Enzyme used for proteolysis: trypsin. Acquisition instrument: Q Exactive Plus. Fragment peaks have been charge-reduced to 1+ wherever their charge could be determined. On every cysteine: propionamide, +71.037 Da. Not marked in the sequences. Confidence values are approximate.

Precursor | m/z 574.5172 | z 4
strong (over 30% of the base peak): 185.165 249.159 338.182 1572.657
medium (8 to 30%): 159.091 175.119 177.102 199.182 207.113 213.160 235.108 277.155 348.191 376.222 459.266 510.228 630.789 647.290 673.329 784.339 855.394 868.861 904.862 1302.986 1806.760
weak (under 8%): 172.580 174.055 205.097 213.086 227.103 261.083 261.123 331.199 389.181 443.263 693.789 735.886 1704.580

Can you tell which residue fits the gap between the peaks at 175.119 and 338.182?
Here the gap is 163.063, a match for tyrosine (Y) with its residue mass of 163.063.

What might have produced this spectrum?
* VLYIAYGETDEWAHHGDYR, 0.99

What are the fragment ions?
159.091 imm. W, 175.119 y1, 185.165 a2, 207.113 internal-AY-28, 213.160 b2, 235.108 internal-AY, 249.159 internal-LY-28, 277.155 internal-LY, 338.182 y2, 348.191 internal-YIA, 376.222 b3, 510.228 y4, 647.290 y5, 693.789 y11^2, 784.339 y6, 855.394 y7, 1572.657 y13, 1806.760 y15

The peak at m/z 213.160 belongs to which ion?
m/z 213.160 represents b2, namely the first 2 residues (VL), charge 1+.

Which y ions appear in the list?
y1, y2, y4, y5, y6, y7, y11, y13 and y15.

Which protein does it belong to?
Metalloenzyme superfamily protein (SAMN05444388_10637, A0A1M5PSH9), residues 228 to 246.

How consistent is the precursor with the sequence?
Against the calculated m/z of 574.5171, the error is +0.2 ppm.